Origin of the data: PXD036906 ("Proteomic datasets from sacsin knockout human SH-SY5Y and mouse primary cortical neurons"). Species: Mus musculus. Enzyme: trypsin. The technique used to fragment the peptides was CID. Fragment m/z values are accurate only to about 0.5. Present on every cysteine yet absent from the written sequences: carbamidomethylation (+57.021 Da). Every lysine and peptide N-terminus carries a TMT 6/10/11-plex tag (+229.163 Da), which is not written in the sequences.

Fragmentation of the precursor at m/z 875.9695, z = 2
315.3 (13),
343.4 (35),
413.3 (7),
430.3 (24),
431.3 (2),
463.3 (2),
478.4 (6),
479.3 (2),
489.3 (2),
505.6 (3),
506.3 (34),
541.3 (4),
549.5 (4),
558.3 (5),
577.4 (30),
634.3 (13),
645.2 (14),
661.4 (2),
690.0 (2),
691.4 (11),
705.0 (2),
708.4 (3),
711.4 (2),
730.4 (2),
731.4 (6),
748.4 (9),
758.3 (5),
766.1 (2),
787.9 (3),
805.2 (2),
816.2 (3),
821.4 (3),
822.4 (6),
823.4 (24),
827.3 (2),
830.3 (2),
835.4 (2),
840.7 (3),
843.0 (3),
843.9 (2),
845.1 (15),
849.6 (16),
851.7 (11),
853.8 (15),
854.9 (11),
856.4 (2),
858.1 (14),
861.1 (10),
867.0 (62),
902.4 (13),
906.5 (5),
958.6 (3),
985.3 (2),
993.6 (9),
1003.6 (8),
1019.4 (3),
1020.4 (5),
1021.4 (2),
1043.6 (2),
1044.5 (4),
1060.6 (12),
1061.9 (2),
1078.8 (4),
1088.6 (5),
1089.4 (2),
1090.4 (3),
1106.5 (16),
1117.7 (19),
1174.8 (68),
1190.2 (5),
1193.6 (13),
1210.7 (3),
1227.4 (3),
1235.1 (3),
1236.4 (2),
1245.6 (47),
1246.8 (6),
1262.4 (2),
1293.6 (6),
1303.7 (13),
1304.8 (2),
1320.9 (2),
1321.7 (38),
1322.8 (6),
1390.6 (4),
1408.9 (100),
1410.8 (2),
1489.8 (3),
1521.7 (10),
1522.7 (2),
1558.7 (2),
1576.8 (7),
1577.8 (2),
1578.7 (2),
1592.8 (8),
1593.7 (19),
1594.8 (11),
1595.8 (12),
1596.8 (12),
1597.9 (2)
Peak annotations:
* 315.3 = a1
* 343.4 = b1
* 413.3 = y4-NH3
* 430.3 = y4
* 431.3 = y4 isotope
* 478.4 = a2
* 506.3 = b2
* 541.3 = y5-NH3
* 549.5 = a3
* 558.3 = y5
* 577.4 = b3
* 634.3 = b4
* 645.2 = y6
* 691.4 = b5
* 730.4 = b6-H2O
* 748.4 = b6
* 758.3 = y7
* 821.4 = a7
* 849.6 = b7
* 867.0 = p-H2O++
* 902.4 = y9
* 906.5 = b8
* 993.6 = b9
* 1003.6 = y10
* 1043.6 = y11-NH3
* 1060.6 = y11
* 1088.6 = b10-H2O
* 1089.4 = b10-H2O isotope
* 1106.5 = b10
* 1117.7 = y12
* 1174.8 = y13
* 1193.6 = b11
* 1245.6 = y14
* 1246.8 = y14 isotope
* 1303.7 = b12-H2O
* 1321.7 = b12
* 1322.8 = b12 isotope
* 1408.9 = y15
* 1489.8 = b14
* 1576.8 = b15
* 1577.8 = b15 isotope
Potential peptides:
  IYAGGGTGSLSQPASR, almost certain, 99%
PTMs: only the fixed ones | Chemical formula: C72[13C]4H124N21[15N]O25 | Calculated monoisotopic mass: 1749.9213 Da | Matched intensity: 70% | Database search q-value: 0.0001 | Protein: Cadherin EGF LAG seven-pass G-type receptor 3 (Celsr3, Q91ZI0) | Organism: Mus musculus | Neutral mass: 1749.924 Da